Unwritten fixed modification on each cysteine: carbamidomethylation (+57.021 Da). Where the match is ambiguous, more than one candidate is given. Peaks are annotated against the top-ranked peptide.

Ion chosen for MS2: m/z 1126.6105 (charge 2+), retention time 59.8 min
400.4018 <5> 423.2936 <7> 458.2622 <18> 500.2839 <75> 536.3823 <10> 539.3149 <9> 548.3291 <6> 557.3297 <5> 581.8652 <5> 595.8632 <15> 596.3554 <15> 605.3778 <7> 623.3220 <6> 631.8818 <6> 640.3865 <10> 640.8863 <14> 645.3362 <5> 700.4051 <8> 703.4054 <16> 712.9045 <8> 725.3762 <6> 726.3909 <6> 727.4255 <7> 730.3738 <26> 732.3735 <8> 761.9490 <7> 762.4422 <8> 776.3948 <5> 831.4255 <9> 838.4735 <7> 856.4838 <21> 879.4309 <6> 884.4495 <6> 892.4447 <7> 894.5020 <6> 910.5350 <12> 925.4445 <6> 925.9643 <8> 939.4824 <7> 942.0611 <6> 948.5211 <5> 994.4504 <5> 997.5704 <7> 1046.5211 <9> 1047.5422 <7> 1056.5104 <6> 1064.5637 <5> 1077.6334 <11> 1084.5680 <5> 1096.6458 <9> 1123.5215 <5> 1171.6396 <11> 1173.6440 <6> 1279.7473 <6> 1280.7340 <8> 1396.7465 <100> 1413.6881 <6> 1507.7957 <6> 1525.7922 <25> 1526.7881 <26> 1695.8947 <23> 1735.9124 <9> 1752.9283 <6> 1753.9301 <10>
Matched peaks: 1396.7465 y13 | 500.2839 y4 | 1526.7881 y14 iso1 | 1525.7922 y14 | 1695.8947 y16 | 856.4838 b9 | 910.5350 y8 | 1171.6396 y11 | 1753.9301 b18 iso1 | 539.3149 b6-H2O | 1735.9124 b18-NH3 | 700.4051 y6 | 838.4735 b9-H2O | 727.4255 b8 | 997.5704 y9 | 1752.9283 b18 | 1507.7957 y14-H2O | 948.5211 y18^2 | 1064.5637 b11-NH3 | 557.3297 b6
Best match: VLSGSLGLEPQSSSPLSIPIDR
Est. probability: 0.90
Chemical formula: C98H166N26O34 | Precursor error: +0.2 ppm | Backbone bonds with an ion: 9 of 21 | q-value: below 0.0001 | Source protein: DUF8094 domain-containing protein (FEAC_28360, A0A0D8FQL1) | Location: 193-214 | Organism: Ferrimicrobium acidiphilum | Measured neutral mass: 2251.206 Da

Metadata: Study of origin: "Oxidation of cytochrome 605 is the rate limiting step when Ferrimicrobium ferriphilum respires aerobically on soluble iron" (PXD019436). The biological source of the sample is Ferrimicrobium acidiphilum DSM 19497. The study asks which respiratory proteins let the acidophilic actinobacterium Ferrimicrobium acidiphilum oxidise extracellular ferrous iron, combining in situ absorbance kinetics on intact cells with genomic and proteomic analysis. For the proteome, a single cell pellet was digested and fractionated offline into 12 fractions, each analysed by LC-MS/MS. Recorded for this sample: strain: DSM 19497; material: cells. Protein cleavage by trypsin. Instrument: Orbitrap Fusion; fragmentation: HCD.